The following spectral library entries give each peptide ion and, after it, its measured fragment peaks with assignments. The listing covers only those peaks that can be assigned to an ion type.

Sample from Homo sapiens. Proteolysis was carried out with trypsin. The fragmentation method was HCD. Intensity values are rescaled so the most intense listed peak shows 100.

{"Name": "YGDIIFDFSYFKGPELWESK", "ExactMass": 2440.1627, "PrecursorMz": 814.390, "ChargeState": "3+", "mz": [136.08,336.12,120.08,129.10,201.12,945.47,421.21,234.14,221.09,263.10,345.18,159.09,286.14,147.11,549.27,199.18,229.12,1073.56,261.16,235.11,376.19,130.09,193.10,449.20,233.16,888.45,227.18,1220.62], "relInt": [100,54,32,28,17,16,16,14,11,8,8,7,7,7,7,7,6,6,6,6,6,6,6,6,5,5,5,4], "ann": ["immonium Y","b3","immonium F","y1-H2O","DI-CO internal","y8","a4","y2","b2","FD internal","y3-H2O","immonium W","GDI internal","y1","y4","II-CO internal","DI internal","y9","IF internal","FS internal","IFD internal","y1-NH3","a2","b4","IF-CO internal","y7","II internal","y10"]}
Estimated probability: 90%